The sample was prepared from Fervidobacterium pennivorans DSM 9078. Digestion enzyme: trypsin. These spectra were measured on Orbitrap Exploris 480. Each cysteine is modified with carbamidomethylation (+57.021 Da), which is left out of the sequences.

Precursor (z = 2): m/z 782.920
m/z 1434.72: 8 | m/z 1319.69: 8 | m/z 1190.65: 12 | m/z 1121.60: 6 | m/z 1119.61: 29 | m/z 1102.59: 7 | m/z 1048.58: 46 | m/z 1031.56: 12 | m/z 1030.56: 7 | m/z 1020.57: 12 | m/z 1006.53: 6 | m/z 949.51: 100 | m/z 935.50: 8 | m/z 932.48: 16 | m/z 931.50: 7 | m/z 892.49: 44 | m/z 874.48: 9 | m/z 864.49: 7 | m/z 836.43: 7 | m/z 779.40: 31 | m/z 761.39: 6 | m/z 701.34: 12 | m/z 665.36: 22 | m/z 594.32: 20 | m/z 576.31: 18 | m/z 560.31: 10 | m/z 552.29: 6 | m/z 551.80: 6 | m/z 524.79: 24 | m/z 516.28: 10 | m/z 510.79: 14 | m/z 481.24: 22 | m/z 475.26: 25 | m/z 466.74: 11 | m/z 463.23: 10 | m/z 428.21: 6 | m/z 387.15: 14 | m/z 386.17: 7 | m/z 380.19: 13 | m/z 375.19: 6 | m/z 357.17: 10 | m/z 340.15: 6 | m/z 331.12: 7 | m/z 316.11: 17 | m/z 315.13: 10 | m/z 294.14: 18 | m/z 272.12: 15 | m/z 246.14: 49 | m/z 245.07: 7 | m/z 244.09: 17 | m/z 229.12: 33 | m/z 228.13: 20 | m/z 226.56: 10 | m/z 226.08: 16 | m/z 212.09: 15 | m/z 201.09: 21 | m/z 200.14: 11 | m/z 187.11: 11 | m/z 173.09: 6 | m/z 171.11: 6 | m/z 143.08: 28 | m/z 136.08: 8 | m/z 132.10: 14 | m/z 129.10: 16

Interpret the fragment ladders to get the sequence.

In neutral form, the 2+ precursor at m/z 782.920 has a mass of 1563.825 Da.

y ions read from the C-terminal end; the starting point is water plus a proton (19.018):
y1 132.10: +113.08 = L/I
y2 246.14: +114.04 = N
y3 375.19: +129.05 = E
MH+ minus the last y ion: 1189.64 = unidentified residues

Take a proton (1.007) as the start and read the b series from the N-terminus:
b ion 380.19: +379.18 = unidentified residues
b ion 481.24: +101.05 = T
b ion 594.32: +113.08 = L/I
b ion 665.36: +71.04 = A
b ion 779.40: +114.04 = N
b ion 892.49: +113.09 = L/I
b ion 949.51: +57.02 = G
b ion 1048.58: +99.07 = V
b ion 1119.61: +71.03 = A
b ion 1190.65: +71.04 = A
b ion 1319.69: +129.04 = E
MH+ - H2O - last b ion: 227.13 = tentatively A + R, or L/I + N, or Q + V, order unknown

These steps get as far as {379.18}TLANLGVAAENL, leaving the gaps open. Any L could be I.

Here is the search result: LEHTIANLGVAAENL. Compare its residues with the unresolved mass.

LEH accounts for the 379.18 gap (calc. 379.186).
Calculated mass 1563.826 Da; observed 1563.825 Da.

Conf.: firm, 99%
Identified fragments: y1 = 132.10 | y2 = 246.14 | y3 = 375.19 | b3 = 380.19 | b4 = 481.24 | b5 = 594.32 | b6 = 665.36 | b7 = 779.40 | b8 = 892.49 | b9 = 949.51 | b9^2 = 475.26 | b10 = 1048.58 | b10^2 = 524.79 | b11 = 1119.61 | b11^2 = 560.31 | b12 = 1190.65 | b13 = 1319.69 | y2-18 = 228.13 | y2-17 = 229.12 | y3-18 = 357.17 | y4-18 = 428.21 | y14-17 = 1434.72 | b4-18 = 463.23 | b5-18 = 576.31 | b7-18 = 761.39 | b8-18 = 874.48 | b9-18 = 931.50 | b9-17 = 932.48 | b9-17^2 = 466.74 | b10-18 = 1030.56 | b10-17 = 1031.56 | b10-17^2 = 516.28 | b11-17 = 1102.59 | b11-17^2 = 551.80 | a8 = 864.49 | internal AA = 143.08 | internal LG = 171.11 | internal AE-28 = 173.09 | internal AE = 201.09 | internal EN-18 = 226.08 | internal EN = 244.09 | internal AAE = 272.12 | internal AEN = 315.13 | internal AAEN = 386.17